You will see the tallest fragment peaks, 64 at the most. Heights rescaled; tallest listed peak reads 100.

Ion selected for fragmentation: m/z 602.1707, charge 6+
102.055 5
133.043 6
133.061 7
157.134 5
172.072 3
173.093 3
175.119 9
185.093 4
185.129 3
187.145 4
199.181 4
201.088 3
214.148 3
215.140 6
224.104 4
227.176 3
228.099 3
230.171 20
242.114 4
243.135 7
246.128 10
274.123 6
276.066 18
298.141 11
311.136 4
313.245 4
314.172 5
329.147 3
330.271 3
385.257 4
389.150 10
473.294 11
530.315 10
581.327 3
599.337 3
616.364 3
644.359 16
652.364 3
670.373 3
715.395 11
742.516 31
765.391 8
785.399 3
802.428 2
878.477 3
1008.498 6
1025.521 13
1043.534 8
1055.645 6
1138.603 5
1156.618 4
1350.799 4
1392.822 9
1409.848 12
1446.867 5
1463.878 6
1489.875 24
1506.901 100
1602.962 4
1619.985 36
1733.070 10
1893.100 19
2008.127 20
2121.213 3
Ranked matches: {"[TMT6plex]-KDGNASGTTLLEALDC[Carbamidomethyl]ILPPTRPTDK[TMT6plex]PLR": "95%"}
Molecular formula: C151[13C]8H269N41[15N]2O49S
Monoisotopic mass: 3606.9809 Da
Explained intensity: 82%
Backbone bonds with an ion: 16 of 28
Ions assigned: 102.055: imm(E), 133.043: imm(C(cam)), 157.134: internal-AL-28, 172.072: internal-GN, 173.093: internal-EA-28, 175.119: y1, 185.129: internal-AL, 187.145: internal-TL-28, 199.181: internal-LL-28, 201.088: internal-EA, 215.140: internal-TL, 227.176: internal-LL, 230.171: intact tag, 243.135: internal-LE, 246.128: internal-C[Carbamidomethyl]I-28, 274.123: internal-C[Carbamidomethyl]I, 276.066: internal-DC[Carbamidomethyl], 314.172: b4-17(2+), 330.271: a1, 385.257: y3, 389.150: internal-LDC[Carbamidomethyl], 473.294: b2, 530.315: b3, 599.337: p-17(6+), 616.364: a4, 644.359: b4, 715.395: b5, 742.516: y4, 785.399: b6-17, 802.428: b6, 1043.534: b9-18, 1055.645: y7, 1156.618: b10-18, 1392.822: y10-17, 1409.848: y10, 1489.875: y11-17, 1506.901: y11, 1602.962: y12-17, 1619.985: y12, 1733.070: y13, 1893.100: y14, 2008.127: y15, 2121.213: y16

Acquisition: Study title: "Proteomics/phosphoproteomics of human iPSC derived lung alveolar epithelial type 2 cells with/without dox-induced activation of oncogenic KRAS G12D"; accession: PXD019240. Organism of origin: Homo sapiens. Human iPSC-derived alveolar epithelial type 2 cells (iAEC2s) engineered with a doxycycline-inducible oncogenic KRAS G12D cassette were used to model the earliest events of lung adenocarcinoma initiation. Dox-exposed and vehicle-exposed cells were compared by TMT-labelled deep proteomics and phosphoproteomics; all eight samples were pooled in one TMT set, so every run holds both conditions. Recorded for this sample: strain: iPSC line with NKX2-1 GFP and SFTPC tdTomato reporters; material: iPSC-derived alveolar epithelial type 2 cells; genotype: doxycycline-inducible KRAS G12D in AAVS1; extract: whole proteome; tmt mix: doxycycline vs vehicle. The digestion used trypsin. The measurements were made on Q Exactive HF-X. Multiply charged fragments may be listed at their singly charged m/z, since the data were charge-deconvoluted.